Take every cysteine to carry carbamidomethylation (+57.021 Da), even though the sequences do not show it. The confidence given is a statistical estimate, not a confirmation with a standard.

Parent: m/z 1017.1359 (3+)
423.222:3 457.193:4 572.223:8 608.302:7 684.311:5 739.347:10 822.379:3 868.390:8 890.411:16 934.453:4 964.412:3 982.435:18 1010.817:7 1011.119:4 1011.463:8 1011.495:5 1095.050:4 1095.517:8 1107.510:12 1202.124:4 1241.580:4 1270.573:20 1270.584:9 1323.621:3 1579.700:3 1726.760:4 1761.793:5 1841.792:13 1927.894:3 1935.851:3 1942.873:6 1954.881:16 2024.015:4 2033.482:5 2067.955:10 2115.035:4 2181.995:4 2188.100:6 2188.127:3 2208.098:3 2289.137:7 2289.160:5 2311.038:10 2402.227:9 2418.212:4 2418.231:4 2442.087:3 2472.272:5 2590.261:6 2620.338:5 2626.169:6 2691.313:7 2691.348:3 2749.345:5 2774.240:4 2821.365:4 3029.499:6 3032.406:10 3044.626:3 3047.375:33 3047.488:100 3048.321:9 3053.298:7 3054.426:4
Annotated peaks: 423.222 = y(3), 608.302 = y(5), 739.347 = y(6), 868.390 = y(7), 982.435 = y(8), 1095.517 = y(9), 1323.621 = y(11), 890.411 = y(15)++, 1942.873 = y(16), 1107.510 = b(9), 1270.573 = b(10), 684.311 = b(11)++, 1726.760 = b(14), 1841.792 = b(15), 1954.881 = b(16), 2067.955 = b(17), 2181.995 = b(18), 2311.038 = b(19), 2442.087 = b(20), 2774.240 = b(23), 964.412 = y(8)-H2O, 1761.793 = y(15)-H2O, 1579.700 = b(13)-H2O, 1011.119 = parent-H2O+++, 1011.463 = parent-NH3+++, 457.193 = int. PTEE, 572.223 = int. PTEED
Shortlist: {"SYYSIEHNIYPTEEDIINEMNAFEK": "99%"}
Molecular formula: C136H197N31O47S
Calculated mass: 3048.3699 Da
Intensity explained: 41%
Bond coverage: 12 of 24
Source protein: arginine deiminase (D1631_01220, A0A3M7TCR7)
Species: Chryseobacterium nematophagum
Measured neutral mass: 3048.386 Da
Residues the ladder does not order: S1-I9, T12-E14, N21-A22, E24-K25
Probably mixed in: NADEFALTYDTSGTVGPAIKDQAFNLYK (3+), giving 2188.100 = y(20), 2289.137 = y(21), 2402.227 = y(22), 2620.338 = y(24)

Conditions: The sample under study is from Chryseobacterium nematophagum. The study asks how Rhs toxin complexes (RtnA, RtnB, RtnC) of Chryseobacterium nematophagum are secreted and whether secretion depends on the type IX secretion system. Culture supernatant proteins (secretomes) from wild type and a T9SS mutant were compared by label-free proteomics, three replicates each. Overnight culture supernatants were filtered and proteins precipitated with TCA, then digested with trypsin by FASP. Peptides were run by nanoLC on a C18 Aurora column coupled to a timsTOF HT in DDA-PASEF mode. Conditions of this sample: material: culture supernatant (secreted proteins); time: overnight culture; extract: TCA precipitation. Cleaved with trypsin. Instrument = timsTOF HT.